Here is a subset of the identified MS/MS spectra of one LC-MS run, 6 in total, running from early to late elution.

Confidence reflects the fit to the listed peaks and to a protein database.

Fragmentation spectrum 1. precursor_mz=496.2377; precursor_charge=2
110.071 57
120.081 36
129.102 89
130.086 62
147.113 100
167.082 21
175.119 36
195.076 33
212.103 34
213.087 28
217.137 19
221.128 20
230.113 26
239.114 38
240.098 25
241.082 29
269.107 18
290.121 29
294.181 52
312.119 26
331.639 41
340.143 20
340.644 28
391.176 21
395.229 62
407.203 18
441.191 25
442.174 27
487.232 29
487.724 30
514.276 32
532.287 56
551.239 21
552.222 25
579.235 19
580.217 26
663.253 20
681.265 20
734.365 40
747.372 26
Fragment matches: 147.113 = y(1) | 294.181 = y(2) | 395.229 = y(3) | 532.287 = y(4) | 734.365 = y(6) | 129.102 = y(1)-H2O | 130.086 = y(1)-NH3 | 514.276 = y(4)-H2O | 240.098 = b(2)-H2O | 241.082 = b(2)-NH3 | 312.119 = b(3)-NH3 | 442.174 = b(4)-H2O | 579.235 = b(5)-H2O | 580.217 = b(5)-NH3 | 290.121 = b(5)-H2O++ | 681.265 = b(6)-NH3 | 340.644 = b(6)-H2O++ | 230.113 = a(2) | 487.232 = p-H2O++ | 487.724 = p-NH3++ | 239.114 = internal-HT | 269.107 = internal-MH | 340.143 = internal-AMH | 441.191 = internal-AMHT | 110.071 = Imm-H | 120.081 = Imm-F
Candidate sequences: {"QEAMHTFK": "99%"}
Share of listed intensity explained: 73%

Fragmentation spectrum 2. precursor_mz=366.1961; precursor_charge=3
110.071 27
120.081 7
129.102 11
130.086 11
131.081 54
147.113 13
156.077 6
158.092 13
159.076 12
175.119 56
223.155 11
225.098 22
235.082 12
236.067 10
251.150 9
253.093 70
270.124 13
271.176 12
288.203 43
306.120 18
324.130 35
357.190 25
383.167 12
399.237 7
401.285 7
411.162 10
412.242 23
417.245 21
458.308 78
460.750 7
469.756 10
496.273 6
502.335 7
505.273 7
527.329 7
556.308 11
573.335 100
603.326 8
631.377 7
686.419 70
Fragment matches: 175.119 = y(1) | 288.203 = y(2) | 401.285 = y(3) | 458.308 = y(4) | 573.335 = y(5) | 686.419 = y(6) | 412.242 = y(7)++ | 469.756 = y(8)++ | 505.273 = y(9)++ | 159.076 = b(2) | 411.162 = b(4) | 158.092 = y(1)-NH3 | 271.176 = y(2)-NH3 | 556.308 = y(5)-NH3 | 460.750 = y(8)-H2O++ | 496.273 = y(9)-H2O++ | 131.081 = a(2) | 383.167 = a(4) | 223.155 = internal-HL-CO | 225.098 = internal-DH-CO | 251.150 = internal-HL | 253.093 = internal-DH | 324.130 = internal-ADH | 110.071 = Imm-H
Candidate sequences: {"SADHLN[Deamidated]GLLR": "99%"}
Share of listed intensity explained: 79%

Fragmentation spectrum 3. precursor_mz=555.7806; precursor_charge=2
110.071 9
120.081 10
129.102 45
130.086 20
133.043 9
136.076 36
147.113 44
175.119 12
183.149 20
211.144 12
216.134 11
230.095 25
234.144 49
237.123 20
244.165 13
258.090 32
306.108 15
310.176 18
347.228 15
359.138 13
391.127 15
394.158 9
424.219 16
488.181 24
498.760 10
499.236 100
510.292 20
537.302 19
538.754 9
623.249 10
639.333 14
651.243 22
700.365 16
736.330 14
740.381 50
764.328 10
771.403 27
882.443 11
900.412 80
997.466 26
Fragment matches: 147.113 = y(1) | 234.144 = y(2) | 347.228 = y(3) | 510.292 = y(4) | 639.333 = y(5) | 740.381 = y(6) | 900.412 = y(7) | 997.466 = y(8) | 499.236 = y(8)++ | 211.144 = b(2) | 764.328 = b(6) | 129.102 = y(1)-H2O | 130.086 = y(1)-NH3 | 216.134 = y(2)-H2O | 183.149 = a(2) | 736.330 = a(6) | 230.095 = internal-PC[Carbamidomethyl]-CO | 258.090 = internal-PC[Carbamidomethyl] | 359.138 = internal-PC[Carbamidomethyl]T | 391.127 = internal-C[Carbamidomethyl]TE | 394.158 = internal-TEY | 488.181 = internal-PC[Carbamidomethyl]TE | 651.243 = internal-PC[Carbamidomethyl]TEY | 133.043 = Imm-C(cam) | 136.076 = Imm-Y
Candidate sequences: {"LPC[Carbamidomethyl]TEYLSK": "99%"}
Share of listed intensity explained: 77%

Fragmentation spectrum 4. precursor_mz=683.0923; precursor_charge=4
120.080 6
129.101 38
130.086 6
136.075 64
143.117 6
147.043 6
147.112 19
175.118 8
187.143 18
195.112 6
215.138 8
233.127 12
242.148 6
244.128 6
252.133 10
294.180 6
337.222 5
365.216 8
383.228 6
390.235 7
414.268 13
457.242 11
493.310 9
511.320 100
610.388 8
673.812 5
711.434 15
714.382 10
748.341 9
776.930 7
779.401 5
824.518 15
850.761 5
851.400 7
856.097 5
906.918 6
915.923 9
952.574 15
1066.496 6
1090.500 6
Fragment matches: 147.112 = y(1) | 414.268 = y(4) | 511.320 = y(5) | 610.388 = y(6) | 711.434 = y(7) | 824.518 = y(8) | 952.574 = y(9) | 776.930 = y(14)++ | 856.097 = y(23)+++ | 129.101 = y(1)-H2O | 130.086 = y(1)-NH3 | 233.127 = a(2) | 187.143 = internal-LT-CO | 195.112 = internal-PP | 215.138 = internal-LT | 242.148 = internal-QL | 244.128 = internal-DK | 252.133 = internal-PPG | 294.180 = internal-VPP | 365.216 = internal-PPGI | 136.075 = Imm-Y
Candidate sequences: {"YPTDKEQNSNEEDKVQLTVPPGIK": "90%"}
Share of listed intensity explained: 74%

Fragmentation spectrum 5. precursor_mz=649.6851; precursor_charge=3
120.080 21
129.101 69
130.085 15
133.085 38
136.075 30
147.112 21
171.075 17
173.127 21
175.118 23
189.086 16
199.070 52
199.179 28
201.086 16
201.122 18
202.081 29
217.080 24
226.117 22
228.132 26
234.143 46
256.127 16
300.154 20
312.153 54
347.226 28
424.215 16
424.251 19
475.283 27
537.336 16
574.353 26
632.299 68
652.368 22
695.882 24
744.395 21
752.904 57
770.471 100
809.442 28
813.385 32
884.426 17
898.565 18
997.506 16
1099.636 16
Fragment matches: 147.112 = y(1) | 234.143 = y(2) | 347.226 = y(3) | 475.283 = y(4) | 574.353 = y(5) | 770.471 = y(7) | 898.565 = y(8) | 1099.636 = y(10) | 652.368 = y(12)++ | 695.882 = y(13)++ | 752.904 = y(14)++ | 809.442 = y(15)++ | 217.080 = b(2) | 129.101 = y(1)-H2O | 130.085 = y(1)-NH3 | 744.395 = y(14)-NH3++ | 199.070 = b(2)-H2O | 312.153 = b(3)-H2O | 189.086 = a(2) | 173.127 = internal-SL-CO | 201.122 = internal-SL | 202.081 = internal-NS | 228.132 = internal-IN | 424.251 = internal-PVVQ | 537.336 = internal-PVVQL | 120.080 = Imm-F
Candidate sequences: {"ESLINSGFSNKPVVQLSK": "99%"}
Share of listed intensity explained: 69%

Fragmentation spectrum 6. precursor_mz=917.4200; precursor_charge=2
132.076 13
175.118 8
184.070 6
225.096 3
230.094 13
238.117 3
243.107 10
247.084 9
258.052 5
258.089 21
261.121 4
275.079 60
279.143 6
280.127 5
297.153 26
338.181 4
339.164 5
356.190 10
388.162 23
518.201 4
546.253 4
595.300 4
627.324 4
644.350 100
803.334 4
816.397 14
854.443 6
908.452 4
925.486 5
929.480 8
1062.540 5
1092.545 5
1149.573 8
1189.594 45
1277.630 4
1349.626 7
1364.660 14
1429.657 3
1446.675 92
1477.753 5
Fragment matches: 175.118 = y(1) | 644.350 = y(5) | 816.397 = y(7) | 929.480 = y(8) | 1092.545 = y(9) | 1189.594 = y(10) | 595.300 = y(10)++ | 1349.626 = y(11) | 1446.675 = y(12) | 275.079 = b(2) | 388.162 = b(3) | 627.324 = y(5)-NH3 | 1429.657 = y(12)-NH3 | 258.052 = b(2)-NH3 | 247.084 = a(2) | 230.094 = internal-PC[Carbamidomethyl]-CO | 258.089 = internal-PC[Carbamidomethyl] | 261.121 = internal-PY | 518.201 = internal-PC[Carbamidomethyl]PY | 546.253 = internal-PYIGD
Candidate sequences: {"NC[Carbamidomethyl]IPC[Carbamidomethyl]PYIGDPC[Carbamidomethyl]IVR": "99%"}
Share of listed intensity explained: 75%

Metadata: The sample is from Homo sapiens. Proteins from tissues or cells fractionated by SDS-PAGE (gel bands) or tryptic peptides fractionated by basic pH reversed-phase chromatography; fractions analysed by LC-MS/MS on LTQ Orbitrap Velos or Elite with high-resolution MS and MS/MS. Sample details: clinical group: histologically normal; time: adult; material: ovary; extract: SDS-PAGE gel protein fractionation; method: gel fractionation, LTQ Orbitrap Elite; fraction: 05. The proteins were cleaved with trypsin. Fragmentation by HCD.